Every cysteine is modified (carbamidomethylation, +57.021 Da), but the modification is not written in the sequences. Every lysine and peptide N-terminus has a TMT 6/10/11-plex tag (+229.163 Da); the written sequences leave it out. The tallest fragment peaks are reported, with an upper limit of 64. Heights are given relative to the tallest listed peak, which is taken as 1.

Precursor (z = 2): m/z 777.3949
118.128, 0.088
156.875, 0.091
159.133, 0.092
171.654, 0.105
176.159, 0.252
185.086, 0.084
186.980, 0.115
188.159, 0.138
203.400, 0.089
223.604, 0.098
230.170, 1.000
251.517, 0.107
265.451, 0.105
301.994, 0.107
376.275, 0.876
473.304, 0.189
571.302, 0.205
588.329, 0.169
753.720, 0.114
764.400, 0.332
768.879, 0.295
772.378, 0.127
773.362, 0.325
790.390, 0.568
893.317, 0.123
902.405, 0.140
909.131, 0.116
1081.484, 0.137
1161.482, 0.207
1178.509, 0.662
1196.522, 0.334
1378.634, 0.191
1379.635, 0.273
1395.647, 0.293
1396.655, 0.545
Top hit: SRDSDESGDK (strong, 90%)
Protein's organism: Homo sapiens | Residues the ladder does not order: S1-R2, S4-D5, E6-D9
Assignments:
376.275  y1 +K
764.400  y5
1081.484  y8 +DSD
473.304  b2 +SR
588.329  b3 +D
790.390  b5 +SD
1178.509  b9
571.302  b3-NH3
772.378  b5-H2O
773.362  b5-NH3
902.405  b6-NH3
1161.482  b9-NH3
768.879  precursor-NH3^2
230.170  cleaved tag

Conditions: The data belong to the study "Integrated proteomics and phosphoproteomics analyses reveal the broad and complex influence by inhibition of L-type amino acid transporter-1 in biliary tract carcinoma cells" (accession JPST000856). Biological source: Homo sapiens. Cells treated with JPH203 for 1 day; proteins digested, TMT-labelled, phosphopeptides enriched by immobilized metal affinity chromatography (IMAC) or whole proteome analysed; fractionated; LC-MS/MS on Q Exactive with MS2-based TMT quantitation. Recorded for this sample: strain: KKU-213; material: biliary tract cancer cells; extract: whole proteome. Cleavage enzyme: trypsin. Instrument = Q Exactive.